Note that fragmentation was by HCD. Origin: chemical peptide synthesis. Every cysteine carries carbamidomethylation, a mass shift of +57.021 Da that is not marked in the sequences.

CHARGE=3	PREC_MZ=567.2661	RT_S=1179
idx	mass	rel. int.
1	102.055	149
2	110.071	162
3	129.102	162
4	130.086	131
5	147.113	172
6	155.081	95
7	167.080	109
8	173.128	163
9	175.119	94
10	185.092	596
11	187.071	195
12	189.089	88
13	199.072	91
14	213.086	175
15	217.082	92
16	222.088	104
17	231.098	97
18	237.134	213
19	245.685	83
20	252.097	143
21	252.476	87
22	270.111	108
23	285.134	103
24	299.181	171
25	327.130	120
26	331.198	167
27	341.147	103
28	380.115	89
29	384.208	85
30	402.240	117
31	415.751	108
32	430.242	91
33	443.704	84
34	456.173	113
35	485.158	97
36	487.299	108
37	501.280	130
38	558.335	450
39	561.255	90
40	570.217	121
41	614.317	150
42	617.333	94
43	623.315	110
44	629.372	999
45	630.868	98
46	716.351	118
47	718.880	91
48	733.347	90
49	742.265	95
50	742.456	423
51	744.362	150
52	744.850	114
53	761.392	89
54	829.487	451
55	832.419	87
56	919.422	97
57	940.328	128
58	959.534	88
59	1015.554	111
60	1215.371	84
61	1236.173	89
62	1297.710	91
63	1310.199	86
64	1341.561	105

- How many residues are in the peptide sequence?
  Peptide length = 18 residues.

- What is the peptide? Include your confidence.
  1. DPGGEGGDGESLAARPSK: 99%

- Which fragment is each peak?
  imm(E) = 102.055; y_1-H2O = 129.102; y_1-NH3 = 130.086; y_1 = 147.113; int PG = 155.081; a_2 = 185.092; int GE = 187.071; int ES-CO = 189.089; int ES-H2O = 199.072; b_2 = 213.086; int ES = 217.082; b_3-H2O = 252.097; b_3 = 270.111; int AAR = 299.181; b_4 = 327.130; y_3 = 331.198; int PGGE = 341.147; b_5 = 456.173; y_4 = 487.299; y_5 = 558.335; b_7 = 570.217; y_6 = 629.372; b_9 = 742.265; y_7 = 742.456; y_16++ = 744.362; y_8 = 829.487; b_11-H2O = 940.328; y_10 = 1015.554

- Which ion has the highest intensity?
  m/z 629.372 is assigned as y_6, that is, the last 6 residues (AARPSK), charge 1+.

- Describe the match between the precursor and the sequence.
  With a calculated m/z of 567.2676, the error comes to -2.6 ppm.

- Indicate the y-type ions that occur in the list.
  y1, y3, y4, y5, y6, y7, y8, y10 and y16.

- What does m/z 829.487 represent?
  It is y_8 at m/z 829.487: the last 8 residues (SLAARPSK), charge 1+.